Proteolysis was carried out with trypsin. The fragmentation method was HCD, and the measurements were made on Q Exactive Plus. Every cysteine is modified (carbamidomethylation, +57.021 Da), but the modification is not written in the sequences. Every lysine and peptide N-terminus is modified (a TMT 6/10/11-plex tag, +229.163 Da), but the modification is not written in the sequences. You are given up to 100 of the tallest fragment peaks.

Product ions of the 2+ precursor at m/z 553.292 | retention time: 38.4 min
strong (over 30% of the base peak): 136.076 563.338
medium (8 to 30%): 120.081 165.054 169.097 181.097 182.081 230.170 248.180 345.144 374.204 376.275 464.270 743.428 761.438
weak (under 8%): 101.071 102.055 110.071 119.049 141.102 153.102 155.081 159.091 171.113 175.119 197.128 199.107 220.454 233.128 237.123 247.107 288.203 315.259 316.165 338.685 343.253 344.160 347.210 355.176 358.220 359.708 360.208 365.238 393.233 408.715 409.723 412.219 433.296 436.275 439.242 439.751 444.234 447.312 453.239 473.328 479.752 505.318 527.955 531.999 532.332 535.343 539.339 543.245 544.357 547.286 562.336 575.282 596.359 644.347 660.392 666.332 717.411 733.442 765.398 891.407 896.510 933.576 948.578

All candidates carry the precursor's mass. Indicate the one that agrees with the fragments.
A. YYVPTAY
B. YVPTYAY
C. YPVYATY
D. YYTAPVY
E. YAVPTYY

E = YAVPTYY. Matched b and y ions by option: 2 for A, 2 for B, 2 for C, 2 for D and 8 for E.

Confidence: very strong
Assignments:
imm(Y) 136.076
internal-AV 171.113
internal-PT-H2O 181.097
y1 182.081
internal-VP 197.128
internal-PT 199.107
tag ion 230.170
y2 345.144
a1 365.238
b1 393.233
a2 436.275
b2 464.270
a3 535.343
y4 543.245
b3 563.338
b4 660.392
a5 733.442
b5-H2O 743.428
b5 761.438